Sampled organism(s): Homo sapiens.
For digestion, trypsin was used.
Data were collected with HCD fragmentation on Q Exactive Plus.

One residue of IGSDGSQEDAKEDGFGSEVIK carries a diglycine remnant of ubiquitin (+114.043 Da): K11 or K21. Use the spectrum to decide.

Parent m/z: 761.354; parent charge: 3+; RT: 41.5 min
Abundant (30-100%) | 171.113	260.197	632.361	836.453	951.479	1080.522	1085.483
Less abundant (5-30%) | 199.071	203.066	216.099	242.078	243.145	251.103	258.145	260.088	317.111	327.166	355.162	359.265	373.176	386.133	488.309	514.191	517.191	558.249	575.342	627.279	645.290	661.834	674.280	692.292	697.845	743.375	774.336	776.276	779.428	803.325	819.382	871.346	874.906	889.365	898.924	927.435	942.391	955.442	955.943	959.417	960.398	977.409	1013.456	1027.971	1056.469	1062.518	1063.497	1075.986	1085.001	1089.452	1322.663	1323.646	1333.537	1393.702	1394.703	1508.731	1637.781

A fit to y8 at 836.453, y9 at 951.479 and y10 at 1080.522 is obtained with K11 and not with K21. The peptide is IGSDGSQEDAK[GG]EDGFGSEVIK; the site is K11.

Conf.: 99%
Labelled peaks:
171.113	b2
203.066	internal SD
216.099	internal SQ
242.078	internal GSD-H2O
258.145	b3
260.088	internal GSD
260.197	y2
317.111	internal GSDG
355.162	b4-H2O
359.265	y3
373.176	b4
488.309	y4
558.249	internal EDAK[GG]
575.342	y5
627.279	b7-H2O
632.361	y6
645.290	b7
661.834	y11++
774.336	b8
779.428	y7
819.382	y14++
836.453	y8
871.346	b9-H2O
874.906	y15-NH3++
889.365	b9
942.391	b10-H2O
951.479	y9
955.442	y17++
960.398	b10
1056.469	y19++
1062.518	y10-H2O
1063.497	y10-NH3
1075.986	y20-H2O++
1080.522	y10
1085.001	y20++
1322.663	y11
1393.702	y12
1394.703	y12 M+1
1508.731	y13
1637.781	y14